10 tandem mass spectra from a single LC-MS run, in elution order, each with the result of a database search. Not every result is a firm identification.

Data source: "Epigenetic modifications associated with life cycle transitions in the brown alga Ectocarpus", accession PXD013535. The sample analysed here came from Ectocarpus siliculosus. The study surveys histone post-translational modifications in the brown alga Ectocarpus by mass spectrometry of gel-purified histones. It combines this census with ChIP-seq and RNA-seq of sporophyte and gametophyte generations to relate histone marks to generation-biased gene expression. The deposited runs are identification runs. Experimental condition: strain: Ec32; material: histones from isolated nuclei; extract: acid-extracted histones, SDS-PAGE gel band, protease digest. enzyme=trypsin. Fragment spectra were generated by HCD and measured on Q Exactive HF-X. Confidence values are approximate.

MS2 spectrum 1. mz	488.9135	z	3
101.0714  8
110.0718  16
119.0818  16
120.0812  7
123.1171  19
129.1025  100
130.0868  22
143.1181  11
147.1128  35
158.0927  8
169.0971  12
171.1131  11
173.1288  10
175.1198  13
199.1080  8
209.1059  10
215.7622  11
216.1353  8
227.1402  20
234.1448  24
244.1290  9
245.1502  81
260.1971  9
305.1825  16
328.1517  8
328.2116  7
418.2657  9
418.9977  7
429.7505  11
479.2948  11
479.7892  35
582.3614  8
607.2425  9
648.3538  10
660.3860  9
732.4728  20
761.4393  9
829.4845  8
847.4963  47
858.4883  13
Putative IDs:
#1 TC[Carbamidomethyl]HAHPTLSEALK | high
Precursor error: -0.3 ppm
Organism: Ectocarpus siliculosus
Stretches of unproven order: T1-H5, L8-A11
What each peak is: 147.1128: y_1, 260.1971: y_2, 660.3860: y_6, 761.4393: y_7, 858.4883: y_8, 429.7505: y_8 2+, 607.2425: b_5, 129.1025: y_1-H2O, 130.0868: y_1-NH3, 110.0718: imm(H)

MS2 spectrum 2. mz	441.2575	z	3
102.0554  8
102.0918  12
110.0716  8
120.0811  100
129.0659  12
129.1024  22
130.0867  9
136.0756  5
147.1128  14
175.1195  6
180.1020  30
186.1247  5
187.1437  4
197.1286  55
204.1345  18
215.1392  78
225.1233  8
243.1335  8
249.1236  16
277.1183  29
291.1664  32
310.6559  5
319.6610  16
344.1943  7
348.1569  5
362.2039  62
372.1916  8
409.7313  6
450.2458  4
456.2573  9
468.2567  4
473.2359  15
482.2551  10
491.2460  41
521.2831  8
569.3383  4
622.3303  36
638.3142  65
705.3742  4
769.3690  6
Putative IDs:
#1 IRADLQEHVIK | high
Precursor error: -0.5 ppm
Organism: Ectocarpus siliculosus
Stretches of unproven order: I1-D4, Q6-H8, V9-I10
What each peak is: 147.1128: y_1, 456.2573: b_4, 569.3383: b_5, 482.2551: b_8 2+, 129.1024: y_1-H2O, 130.0867: y_1-NH3, 102.0554: imm(E), 110.0716: imm(H)
Probably co-isolated: EIFEASGK, 2+, precursor 440.72. Ions: 204.1345: y_2, 243.1335: b_2, 291.1664: y_3, 362.2039: y_4, 491.2460: y_5, 638.3142: y_6

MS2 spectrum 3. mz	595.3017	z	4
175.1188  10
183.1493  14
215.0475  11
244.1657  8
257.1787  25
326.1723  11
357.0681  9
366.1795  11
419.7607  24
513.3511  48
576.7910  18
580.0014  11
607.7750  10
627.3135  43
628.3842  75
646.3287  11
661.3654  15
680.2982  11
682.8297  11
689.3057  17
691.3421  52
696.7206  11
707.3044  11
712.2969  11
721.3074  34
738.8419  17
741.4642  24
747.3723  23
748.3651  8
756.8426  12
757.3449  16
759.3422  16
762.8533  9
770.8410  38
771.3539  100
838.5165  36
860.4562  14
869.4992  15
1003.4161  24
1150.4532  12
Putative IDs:
#1 FREYYEDM[Oxidation]KYVPLDLRPK | very high
Precursor error: +0.0 ppm
Organism: Ectocarpus siliculosus
Stretches of unproven order: F1-Y5, E6-D7, K9-Y10, L15-R16, P17-K18
What each peak is: 244.1657: y_2, 513.3511: y_4, 257.1787: y_4 2+, 628.3842: y_5, 741.4642: y_6, 838.5165: y_7, 419.7607: y_7 2+, 759.3422: b_5, 1003.4161: b_7, 1150.4532: b_8, 721.3074: b_10 2+, 770.8410: b_11 2+, 712.2969: b_10-H2O 2+, 326.1723: internal-PLD
Probably co-isolated: LRYVEVKHGRIAMLAIAGHLTQQNTR, 5+, precursor 595.94. Ions: 175.1188: y_1, 646.3287: y_5, 661.3654: b_5, 747.3723: y_6, 860.4562: y_7

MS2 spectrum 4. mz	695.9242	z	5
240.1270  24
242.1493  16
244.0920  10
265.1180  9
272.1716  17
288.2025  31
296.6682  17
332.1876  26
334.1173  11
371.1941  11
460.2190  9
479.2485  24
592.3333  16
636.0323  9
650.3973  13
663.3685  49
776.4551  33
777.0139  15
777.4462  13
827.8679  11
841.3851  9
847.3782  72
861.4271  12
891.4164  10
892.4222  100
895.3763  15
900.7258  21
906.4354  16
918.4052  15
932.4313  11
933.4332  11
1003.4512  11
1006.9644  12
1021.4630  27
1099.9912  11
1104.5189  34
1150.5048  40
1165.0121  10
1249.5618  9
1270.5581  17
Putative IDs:
#1 RHNALALC[Carbamidomethyl]PDEWTEKWDEDRDEGTYAGIK | high
Precursor error: -1.5 ppm
Organism: Ectocarpus siliculosus
Stretches of unproven order: R1-A4, P9-E11, T13-E14, W16-K29
What each peak is: 827.8679: y_14 2+, 1006.9644: y_17 2+, 1099.9912: y_18 2+, 1270.5581: y_21 2+, 900.7258: y_22 3+, 479.2485: b_4, 240.1270: b_4 2+, 592.3333: b_5, 296.6682: b_5 2+, 663.3685: b_6, 332.1876: b_6 2+, 776.4551: b_7, 847.3782: b_14 2+, 242.1493: internal-AGI, 265.1180: internal-TY

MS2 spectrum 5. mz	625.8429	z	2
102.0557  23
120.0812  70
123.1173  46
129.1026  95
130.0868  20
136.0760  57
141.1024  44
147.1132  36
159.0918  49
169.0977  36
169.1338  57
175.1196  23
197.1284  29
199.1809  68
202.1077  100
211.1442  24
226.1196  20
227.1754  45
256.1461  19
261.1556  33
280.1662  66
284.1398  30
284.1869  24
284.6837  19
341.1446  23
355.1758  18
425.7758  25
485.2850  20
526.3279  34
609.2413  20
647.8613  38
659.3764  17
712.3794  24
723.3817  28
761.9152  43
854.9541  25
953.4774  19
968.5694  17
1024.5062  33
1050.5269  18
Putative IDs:
#1 LLATEGPGAFFK | high
Precursor error: +0.5 ppm
Organism: Ectocarpus siliculosus
Stretches of unproven order: T4-E5, G6-F11
What each peak is: 147.1132: y_1, 723.3817: y_7, 953.4774: y_9, 1024.5062: y_10, 227.1754: b_2, 129.1026: y_1-H2O, 130.0868: y_1-NH3, 199.1809: a_2, 226.1196: internal-PGA, 341.1446: internal-EGPG, 102.0557: imm(E), 120.0812: imm(F)

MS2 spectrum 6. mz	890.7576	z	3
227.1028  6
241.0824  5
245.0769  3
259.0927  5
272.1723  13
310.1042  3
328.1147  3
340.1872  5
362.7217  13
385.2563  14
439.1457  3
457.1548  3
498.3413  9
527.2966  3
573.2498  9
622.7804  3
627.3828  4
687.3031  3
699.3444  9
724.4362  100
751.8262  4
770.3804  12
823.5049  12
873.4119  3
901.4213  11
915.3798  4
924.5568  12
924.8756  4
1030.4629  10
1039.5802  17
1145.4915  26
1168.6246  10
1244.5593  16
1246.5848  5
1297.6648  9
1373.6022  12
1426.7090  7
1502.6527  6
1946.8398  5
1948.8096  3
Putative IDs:
#1 LRGEAGDAMEDVEEEDTVPEILPR | very high
Precursor error: +0.7 ppm
Organism: Ectocarpus siliculosus
Stretches of unproven order: L1-A5, G6-D7, P23-R24
What each peak is: 272.1723: y_2, 385.2563: y_3, 498.3413: y_4, 627.3828: y_5, 724.4362: y_6, 362.7217: y_6 2+, 823.5049: y_7, 924.5568: y_8, 1039.5802: y_9, 1168.6246: y_10, 1297.6648: y_11, 1426.7090: y_12, 527.2966: b_5, 699.3444: b_7, 770.3804: b_8, 901.4213: b_9, 1030.4629: b_10, 1145.4915: b_11, 573.2498: b_11 2+, 1244.5593: b_12, 622.7804: b_12 2+, 1373.6022: b_13, 687.3031: b_13 2+, 1502.6527: b_14, 751.8262: b_14 2+, 1946.8398: b_18, 915.3798: b_17-H2O 2+, 227.1028: internal-PE, 241.0824: internal-EE-H2O, 245.0769: internal-ED, 259.0927: internal-EE, 340.1872: internal-PEI

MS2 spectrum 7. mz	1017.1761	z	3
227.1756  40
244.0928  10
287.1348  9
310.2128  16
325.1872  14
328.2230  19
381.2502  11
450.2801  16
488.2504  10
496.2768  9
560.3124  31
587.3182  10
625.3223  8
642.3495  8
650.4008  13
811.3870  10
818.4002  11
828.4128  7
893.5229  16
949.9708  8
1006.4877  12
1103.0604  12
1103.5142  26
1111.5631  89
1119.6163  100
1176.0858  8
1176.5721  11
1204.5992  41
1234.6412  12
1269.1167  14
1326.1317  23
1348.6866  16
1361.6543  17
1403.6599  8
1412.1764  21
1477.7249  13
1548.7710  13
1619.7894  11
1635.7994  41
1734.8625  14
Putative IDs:
#1 ILTANEGEPLNYVSAENDPEGSVSIFKR | very high
Precursor error: +0.8 ppm
Organism: Ectocarpus siliculosus
Stretches of unproven order: P9-L10, N11-Y12, P19-E20, G21-V23, S24-I25, F26-R28
What each peak is: 450.2801: y_3, 650.4008: y_5, 893.5229: y_8, 1119.6163: y_10, 560.3124: y_10 2+, 1234.6412: y_11, 1348.6866: y_12, 1477.7249: y_13, 1548.7710: y_14, 1635.7994: y_15, 818.4002: y_15 2+, 1734.8625: y_16, 1006.4877: y_18 2+, 1111.5631: y_20 2+, 1176.0858: y_21 2+, 1204.5992: y_22 2+, 1269.1167: y_23 2+, 1326.1317: y_24 2+, 1361.6543: y_25 2+, 1412.1764: y_26 2+, 227.1756: b_2, 328.2230: b_3, 642.3495: b_6, 828.4128: b_8, 1103.0604: y_20-NH3 2+, 1403.6599: y_26-NH3 2+, 310.2128: b_3-H2O, 381.2502: b_4-H2O, 496.2768: b_5-NH3, 625.3223: b_6-NH3, 811.3870: b_8-NH3, 244.0928: internal-NE, 287.1348: internal-TAN, 325.1872: internal-PLN, 488.2504: internal-PLNY, 587.3182: internal-PLNYV

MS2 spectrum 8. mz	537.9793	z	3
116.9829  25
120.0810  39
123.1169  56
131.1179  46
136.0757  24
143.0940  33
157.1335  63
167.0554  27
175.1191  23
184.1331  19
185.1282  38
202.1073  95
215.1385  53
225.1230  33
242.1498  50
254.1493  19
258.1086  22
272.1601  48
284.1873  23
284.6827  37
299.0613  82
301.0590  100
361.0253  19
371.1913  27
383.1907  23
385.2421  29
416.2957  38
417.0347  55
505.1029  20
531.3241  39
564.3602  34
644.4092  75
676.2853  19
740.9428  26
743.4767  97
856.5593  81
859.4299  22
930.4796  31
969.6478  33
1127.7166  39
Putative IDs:
#1 ALLTGLLAYVQANHK | low
What each peak is: 859.4299: y_7, 930.4796: y_8, 185.1282: b_2, 157.1335: a_2, 136.0757: imm(Y)
Probably co-isolated: IQEISALLVIDKLR, 3+, precursor 537.67. Ions: 175.1191: y_1, 242.1498: b_2, 371.1913: b_3, 416.2957: y_3, 531.3241: y_4, 644.4092: y_5, 743.4767: y_6, 856.5593: y_7, 969.6478: y_8, 1127.7166: y_10

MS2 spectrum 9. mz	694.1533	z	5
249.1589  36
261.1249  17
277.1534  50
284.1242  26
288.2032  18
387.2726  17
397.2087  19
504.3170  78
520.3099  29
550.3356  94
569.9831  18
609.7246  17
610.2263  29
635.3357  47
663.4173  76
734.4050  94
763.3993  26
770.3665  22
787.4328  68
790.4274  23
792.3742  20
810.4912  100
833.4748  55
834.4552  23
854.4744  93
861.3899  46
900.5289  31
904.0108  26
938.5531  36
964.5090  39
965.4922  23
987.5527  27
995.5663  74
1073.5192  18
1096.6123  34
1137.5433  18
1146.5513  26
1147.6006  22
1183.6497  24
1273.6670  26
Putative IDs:
#1 VINDNFGIKEALM[Oxidation]TTVHAMTATQMVVDGTSKK | very low
#2 VINDNFGIKEALMTTVHAM[Oxidation]TATQMVVDGTSKK | very low
The peaks do not settle the modification site.
What each peak is, taking the likeliest candidate: 520.3099: y_5, 635.3357: y_6, 734.4050: y_7, 833.4748: y_8, 964.5090: y_9
Probably co-isolated: KYLVPADLSTGQFIYVIR, 3+, precursor 695.06. Ions: 288.2032: y_2, 387.2726: y_3, 504.3170: b_4, 550.3356: y_4, 663.4173: y_5, 787.4328: b_7, 810.4912: y_6, 938.5531: y_7, 987.5527: b_9, 995.5663: y_8, 1096.6123: y_9, 1183.6497: y_10

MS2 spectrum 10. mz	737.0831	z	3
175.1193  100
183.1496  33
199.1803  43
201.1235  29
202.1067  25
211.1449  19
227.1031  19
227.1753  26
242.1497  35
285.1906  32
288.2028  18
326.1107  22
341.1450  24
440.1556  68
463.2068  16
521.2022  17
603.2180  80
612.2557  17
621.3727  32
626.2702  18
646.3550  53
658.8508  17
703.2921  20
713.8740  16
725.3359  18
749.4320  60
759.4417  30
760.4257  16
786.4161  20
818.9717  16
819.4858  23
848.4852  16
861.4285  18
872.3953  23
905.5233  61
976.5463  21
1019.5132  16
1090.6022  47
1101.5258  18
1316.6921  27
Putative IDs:
#1 LLSPILGAQPENAGVQTFVVR | high
Precursor error: +0.4 ppm
Organism: Ectocarpus siliculosus
Stretches of unproven order: S3-Q9, P10-E11, G14-V15, T17-V20
What each peak is: 175.1193: y_1, 621.3727: y_5, 749.4320: y_6, 905.5233: y_8, 976.5463: y_9, 1090.6022: y_10, 1316.6921: y_12, 658.8508: y_12 2+, 227.1753: b_2, 713.8740: y_13-H2O 2+, 199.1803: a_2, 242.1497: internal-LGA, 341.1450: internal-PEN